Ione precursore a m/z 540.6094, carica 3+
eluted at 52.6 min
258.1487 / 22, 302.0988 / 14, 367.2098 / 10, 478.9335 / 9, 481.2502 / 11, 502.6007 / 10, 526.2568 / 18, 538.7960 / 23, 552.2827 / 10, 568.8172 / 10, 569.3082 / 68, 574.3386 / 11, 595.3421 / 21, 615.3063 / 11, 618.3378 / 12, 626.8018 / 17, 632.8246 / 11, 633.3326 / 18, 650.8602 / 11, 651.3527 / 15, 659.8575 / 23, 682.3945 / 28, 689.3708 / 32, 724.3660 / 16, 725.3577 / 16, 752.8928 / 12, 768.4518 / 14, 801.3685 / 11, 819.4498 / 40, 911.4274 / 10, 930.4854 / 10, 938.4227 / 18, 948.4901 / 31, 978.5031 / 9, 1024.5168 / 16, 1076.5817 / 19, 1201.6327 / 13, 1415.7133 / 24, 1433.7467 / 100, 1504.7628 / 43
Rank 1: DADEIKEHLFFQK
Confidence: 99%
Elemental formula: C74H110N18O23 | Theoretical neutral mass: 1618.7991 Da | Share of listed intensity explained: 68% | Backbone bonds with an ion: 9 of 12 | Organism: Homo sapiens | Measured neutral mass: 1618.806 Da | Order taken from the database: F10-K13
Annotation: 258.1487 is y2-NH3, 302.0988 is b3, 526.2568 is b9++, 538.7960 is y8++, 552.2827 is y4-NH3, 569.3082 is y4, 595.3421 is y9++, 650.8602 is y10-H2O++, 651.3527 is y10-NH3++, 659.8575 is y10++, 682.3945 is y5, 752.8928 is y12++, 801.3685 is b7, 819.4498 is y6, 930.4854 is y7-H2O, 938.4227 is b8, 948.4901 is y7, 1076.5817 is y8, 1415.7133 is y11-H2O, 1433.7467 is y11, 1504.7628 is y12

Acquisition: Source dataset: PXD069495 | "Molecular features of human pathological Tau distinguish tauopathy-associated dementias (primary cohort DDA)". Taxonomy: Homo sapiens. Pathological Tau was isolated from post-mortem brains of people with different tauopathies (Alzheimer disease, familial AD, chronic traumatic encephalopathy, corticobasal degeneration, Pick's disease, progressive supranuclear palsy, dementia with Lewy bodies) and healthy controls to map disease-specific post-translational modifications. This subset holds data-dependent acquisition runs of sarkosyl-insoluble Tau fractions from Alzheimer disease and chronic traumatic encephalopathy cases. Conditions of this sample: material: cerebral cortex; clinical group: chronic traumatic encephalopathy; extract: sarkosyl-insoluble fraction. Proteins were digested with trypsin. The data come from timsTOF Pro.